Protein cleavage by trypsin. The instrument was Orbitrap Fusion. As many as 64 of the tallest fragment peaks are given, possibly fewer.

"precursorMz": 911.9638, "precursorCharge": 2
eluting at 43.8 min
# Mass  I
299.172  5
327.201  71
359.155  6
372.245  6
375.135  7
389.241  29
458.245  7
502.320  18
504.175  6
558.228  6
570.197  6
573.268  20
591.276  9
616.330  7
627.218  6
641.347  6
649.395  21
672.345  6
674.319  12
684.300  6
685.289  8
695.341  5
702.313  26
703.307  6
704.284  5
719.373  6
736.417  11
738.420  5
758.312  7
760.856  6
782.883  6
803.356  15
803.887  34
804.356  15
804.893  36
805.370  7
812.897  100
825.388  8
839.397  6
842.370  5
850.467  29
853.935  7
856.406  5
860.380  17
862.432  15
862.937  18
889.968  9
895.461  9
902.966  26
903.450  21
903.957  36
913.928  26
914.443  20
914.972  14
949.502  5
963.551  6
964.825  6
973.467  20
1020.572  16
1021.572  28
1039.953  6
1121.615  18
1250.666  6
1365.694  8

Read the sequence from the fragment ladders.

The neutral mass calculated from the precursor m/z 911.9638 and charge 2+ is 1821.913 Da.

y ions, from the C-terminus, starting at water plus a proton (19.018):
y 389.241: +370.223 = a gap, left open
y 502.320: +113.079 = L/I
y 649.395: +147.075 = F
y 736.417: +87.022 = S
y 850.467: +114.050 = N
y 963.551: +113.084 = L/I
y 1020.572: +57.021 = G
y 1121.615: +101.043 = T
y 1250.666: +129.051 = E
y 1365.694: +115.028 = D
What is left from the last y ion to MH+: 457.23 = a gap, left open

Reading from the N-terminal end, the b series starts at a proton (1.007):
b 327.201: +326.194 = a gap, left open
b 458.245: +131.044 = M
b 573.268: +115.023 = D
b 702.313: +129.045 = E
b 803.356: +101.043 = T
b 860.380: +57.024 = G
b 973.467: +113.087 = L/I

These singly charged ions give only part of the sequence: <326.194>MDETGLNSFL<370.223>. Any L could be I.

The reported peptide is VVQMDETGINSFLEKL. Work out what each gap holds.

The gap of 326.194 is VVQ, calculated 326.195.
The gap of 370.223 is EKL, calculated 370.222.
The peptide's calculated mass is 1821.918 Da.

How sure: very high, 99%
Ions assigned: 327.20 b3, 375.14 internal QMD, 389.24 y3, 458.25 b4, 502.32 y4, 504.18 internal QMDE, 573.27 b5, 649.40 y5, 674.32 a6, 684.30 b6-H2O, 685.29 b6-NH3, 702.31 b6, 736.42 y6, 803.36 b7, 803.89 y14-H2O²⁺, 804.36 b7 iso1, 812.90 y14²⁺, 842.37 b8-H2O, 850.47 y7, 853.94 y15-NH3²⁺, 860.38 b8, 862.43 y15²⁺, 862.94 y15²⁺ iso1, 902.97 p-H2O²⁺, 903.45 p-NH3²⁺, 903.96 p-NH3²⁺ iso1, 963.55 y8, 973.47 b9, 1020.57 y9, 1121.62 y10, 1250.67 y11, 1365.69 y12